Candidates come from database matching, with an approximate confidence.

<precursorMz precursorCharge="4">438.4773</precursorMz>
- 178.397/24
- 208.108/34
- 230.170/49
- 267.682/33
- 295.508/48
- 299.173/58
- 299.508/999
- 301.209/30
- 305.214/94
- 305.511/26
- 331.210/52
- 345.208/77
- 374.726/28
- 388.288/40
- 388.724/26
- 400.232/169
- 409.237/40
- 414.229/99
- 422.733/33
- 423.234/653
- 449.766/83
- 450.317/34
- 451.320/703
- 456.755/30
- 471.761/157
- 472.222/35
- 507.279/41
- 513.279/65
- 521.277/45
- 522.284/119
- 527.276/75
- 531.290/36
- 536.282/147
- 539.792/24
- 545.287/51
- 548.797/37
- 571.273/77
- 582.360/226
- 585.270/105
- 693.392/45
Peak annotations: y(1) +K[TMTpro] 451.320; y(2) +M 582.360; b(3) 2+ +[TMTpro]-RPM 345.208; b(4) 2+ +S 388.724; b(5) 2+ +S[Phospho] 472.222; b(7) 2+ +PE 585.270; y(3)-H2O 693.392; b(5)-H3PO4 2+ 423.234; b(6)-H3PO4 2+ 471.761; b(7)-H3PO4 2+ 536.282; whole tag 305.214
Sequences that fit:
* [TMTpro]-RPMSS[Phospho]PEMK[TMTpro]	probable
Mods: a TMTpro tag on the N-terminus, phosphorylation on S5 and a TMTpro tag on K9
Elemental formula: C59[13C]14H126N15[15N]4O23PS2
Error: -0.2 ppm
Share of listed intensity explained: 48%
Taxon: Homo sapiens
Measured neutral mass: 1749.880 Da

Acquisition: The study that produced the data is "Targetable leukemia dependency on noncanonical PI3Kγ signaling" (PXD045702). Organism: Homo sapiens. Sample details: extract: phosphopeptide enrichment (Fe-NTA). Digestion of the proteins employed trypsin. Acquired on Orbitrap Fusion Lumos with HCD.